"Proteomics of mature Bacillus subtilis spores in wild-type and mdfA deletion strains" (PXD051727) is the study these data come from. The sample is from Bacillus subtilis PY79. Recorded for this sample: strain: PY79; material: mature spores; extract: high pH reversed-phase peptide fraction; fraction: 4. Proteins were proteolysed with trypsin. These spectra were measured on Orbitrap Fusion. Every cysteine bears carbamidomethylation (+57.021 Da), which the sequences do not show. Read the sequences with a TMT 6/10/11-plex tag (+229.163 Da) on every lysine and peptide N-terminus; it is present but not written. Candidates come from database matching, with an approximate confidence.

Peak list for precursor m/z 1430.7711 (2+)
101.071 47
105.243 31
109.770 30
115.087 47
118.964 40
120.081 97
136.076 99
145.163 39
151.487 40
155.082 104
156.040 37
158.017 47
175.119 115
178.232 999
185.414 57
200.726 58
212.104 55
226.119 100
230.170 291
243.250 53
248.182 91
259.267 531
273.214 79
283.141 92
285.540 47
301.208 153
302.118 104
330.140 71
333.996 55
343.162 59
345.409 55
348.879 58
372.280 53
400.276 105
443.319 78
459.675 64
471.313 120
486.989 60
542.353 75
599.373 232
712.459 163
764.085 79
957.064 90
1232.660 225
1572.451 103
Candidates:
1) AVAAGIVGVQVDGM[+15.9949]DPLAVYAATAEAR 90%
Modified residues: oxidation on M14
Monoisotopic mass: 2859.5003 Da
Matched intensity: 36%
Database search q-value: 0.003
Species: Bacillus subtilis
Stretches of unproven order: V7-D15, P16-A26
What each peak is:
101.071 47 imm(Q)
105.243 31 ?
109.770 30 ?
115.087 47 ?
118.964 40 ?
120.081 97 ?
136.076 99 imm(Y)
145.163 39 ?
151.487 40 ?
155.082 104 ?
156.040 37 ?
158.017 47 ?
175.119 115 y1
178.232 999 ?
185.414 57 ?
200.726 58 ?
212.104 55 ?
226.119 100 ?
230.170 291 cleaved tag
243.250 53 ?
248.182 91 ?
259.267 531 ?
273.214 79 a1
283.141 92 ?
285.540 47 ?
301.208 153 b1
302.118 104 ?
330.140 71 ?
333.996 55 ?
343.162 59 int. QVD
345.409 55 ?
348.879 58 ?
372.280 53 a2
400.276 105 b2
443.319 78 a3
459.675 64 ?
471.313 120 b3
486.989 60 ?
542.353 75 b4
599.373 232 b5
712.459 163 b6
764.085 79 ?
957.064 90 ?
1232.660 225 y12
1572.451 103 ?